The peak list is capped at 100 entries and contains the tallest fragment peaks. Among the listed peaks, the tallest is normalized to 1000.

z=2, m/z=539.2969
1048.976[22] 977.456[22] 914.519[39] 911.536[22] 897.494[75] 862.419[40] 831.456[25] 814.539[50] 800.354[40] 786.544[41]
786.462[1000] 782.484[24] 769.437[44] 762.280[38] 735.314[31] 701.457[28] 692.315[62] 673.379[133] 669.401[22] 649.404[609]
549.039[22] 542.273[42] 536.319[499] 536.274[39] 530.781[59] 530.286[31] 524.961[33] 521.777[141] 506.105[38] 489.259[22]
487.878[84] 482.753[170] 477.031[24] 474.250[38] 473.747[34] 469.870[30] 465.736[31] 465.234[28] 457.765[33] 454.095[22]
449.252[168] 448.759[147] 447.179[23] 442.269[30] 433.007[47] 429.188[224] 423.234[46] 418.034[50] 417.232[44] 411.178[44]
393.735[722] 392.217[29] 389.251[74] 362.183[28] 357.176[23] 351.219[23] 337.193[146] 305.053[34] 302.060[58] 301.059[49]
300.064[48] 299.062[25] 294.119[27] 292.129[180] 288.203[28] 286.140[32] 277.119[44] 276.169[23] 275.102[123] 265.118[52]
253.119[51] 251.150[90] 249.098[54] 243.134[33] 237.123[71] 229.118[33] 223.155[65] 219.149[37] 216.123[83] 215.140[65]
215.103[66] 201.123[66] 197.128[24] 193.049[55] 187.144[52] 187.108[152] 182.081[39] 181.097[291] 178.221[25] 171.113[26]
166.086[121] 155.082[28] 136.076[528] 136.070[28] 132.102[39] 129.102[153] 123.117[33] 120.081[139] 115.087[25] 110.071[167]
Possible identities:
  YQHLFTRI (prob. 0.99)
Modifications: none; Chemical formula: C51H76N14O12; Calculated monoisotopic mass: 1076.5767 Da; Bond coverage: 7 of 7; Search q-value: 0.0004; Protein: AP-5 complex subunit zeta-1 (AP5Z1, O43299); Position in protein: 389-396; Measured neutral mass: 1076.579 Da; Order taken from the database: none
What each peak is: 110.071 [immonium H] | 120.081 [immonium F] | 132.102 [y1] | 136.076 [immonium Y] | 223.155 [internal HL-CO] | 251.150 [internal HL] | 275.102 [b2-NH3] | 288.203 [y2] | 292.129 [b2] | 389.251 [y3] | 393.735 [y6++] | 411.178 [b3-H2O] | 429.188 [b3] | 448.759 [y7-H2O++] | 449.252 [y7-NH3++] | 457.765 [y7++] | 465.234 [b7-NH3++] | 465.736 [b7-NH3++ isotope] | 473.747 [b7++] | 474.250 [b7++ isotope] | 530.286 [precursor-H2O++] | 530.781 [precursor-NH3++] | 536.319 [y4] | 542.273 [b4] | 649.404 [y5] | 769.437 [y6-NH3] | 786.462 [y6] | 897.494 [y7-NH3] | 914.519 [y7]

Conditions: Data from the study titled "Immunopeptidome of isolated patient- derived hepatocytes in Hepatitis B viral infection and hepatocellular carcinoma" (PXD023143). Organism(s): Homo sapiens. Recorded for this sample: extract: HLA-I bound peptides (immunoprecipitation). Was there a digestion step? No, the peptides were measured without protease treatment. Instrument: Orbitrap Fusion Lumos (fragmentation by HCD).